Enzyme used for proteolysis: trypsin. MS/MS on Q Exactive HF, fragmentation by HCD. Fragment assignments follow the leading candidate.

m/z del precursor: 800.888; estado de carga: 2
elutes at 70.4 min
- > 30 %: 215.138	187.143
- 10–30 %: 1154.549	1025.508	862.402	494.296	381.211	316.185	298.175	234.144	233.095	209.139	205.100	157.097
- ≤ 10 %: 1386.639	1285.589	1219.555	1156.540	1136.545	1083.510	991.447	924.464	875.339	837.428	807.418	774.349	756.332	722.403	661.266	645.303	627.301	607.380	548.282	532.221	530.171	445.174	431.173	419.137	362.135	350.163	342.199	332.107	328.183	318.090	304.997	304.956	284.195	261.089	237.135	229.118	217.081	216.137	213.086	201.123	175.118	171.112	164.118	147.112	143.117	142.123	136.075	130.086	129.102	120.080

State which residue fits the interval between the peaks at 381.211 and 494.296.
The interval measures 113.085 and matches leucine or isoleucine (L/I), residue mass 113.084.

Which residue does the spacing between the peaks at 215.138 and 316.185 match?
Gap 101.047: threonine (T), residue mass 101.048.

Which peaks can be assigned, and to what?
120.080 is immonium F; 129.102 is y1-18; 130.086 is y1-17; 147.112 is y1; 187.143 is a2; 201.123 is int DL-28; 205.100 is int TM-28; 215.138 is b2; 216.137 is y2-18; 229.118 is int DL; 233.095 is int TM; 234.144 is y2; 261.089 is int ME; 298.175 is b3-18; 316.185 is b3; 318.090 is int SDD; 342.199 is int DLL; 362.135 is int TME; 381.211 is y3; 419.137 is int TSDD; 431.173 is int SDDL; 494.296 is y4; 607.380 is y5; 722.403 is y6; 837.428 is y7; 924.464 is y8; 1025.508 is y9; 1136.545 is y10-18; 1154.549 is y10; 1285.589 is y11; 1386.639 is y12

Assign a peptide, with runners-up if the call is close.
TITMETSDDLLFSK (prob. 99%)
Probably mixed in: AVLVDLEPGTMDSVR, 2+, precursor 801.41. Ions: 171.112 is b2; 175.118 is y1; 284.195 is b3; 862.402 is y8; 991.447 is y9; 1219.555 is y11